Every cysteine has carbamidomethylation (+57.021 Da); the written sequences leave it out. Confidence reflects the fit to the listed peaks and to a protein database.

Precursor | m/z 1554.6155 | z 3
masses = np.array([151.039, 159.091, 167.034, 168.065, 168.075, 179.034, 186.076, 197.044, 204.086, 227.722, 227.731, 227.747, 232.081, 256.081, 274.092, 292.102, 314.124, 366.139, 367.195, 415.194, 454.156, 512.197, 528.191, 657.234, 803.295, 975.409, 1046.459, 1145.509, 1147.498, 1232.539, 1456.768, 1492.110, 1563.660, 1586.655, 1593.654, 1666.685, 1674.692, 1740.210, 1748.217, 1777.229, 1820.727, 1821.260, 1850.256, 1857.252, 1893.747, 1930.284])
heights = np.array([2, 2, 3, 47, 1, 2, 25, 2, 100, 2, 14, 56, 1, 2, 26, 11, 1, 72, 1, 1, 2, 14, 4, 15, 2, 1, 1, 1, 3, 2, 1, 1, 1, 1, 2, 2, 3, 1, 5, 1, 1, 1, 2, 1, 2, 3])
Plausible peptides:
1. LDWLGNCSGLNDESYGYK, glycosylated (about 2571 Da of glycan, composition uncertain): very likely
Neutral mass: 4660.825 Da
Matched peaks: HexNAc 204.086 | HexHexNAc 366.139 | HexNAc-2H2O 168.065 | NeuAc-H2O 274.092 | HexNAc-H2O 186.076 | HexHexNAcNeuAc 657.234 | HexHexNAcFuc 512.197 | NeuAc 292.102 | Hex2HexNAc 528.191 | Y1²⁺ 1147.498 | imm. W 159.091 | y11 1232.539 | y8 975.409 | y3 367.195 | b3 415.194 | y10 1145.509 | Y5²⁺ 1492.110 | y14 1563.660

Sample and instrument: Digested with trypsin. Fragmentation mode: HCD.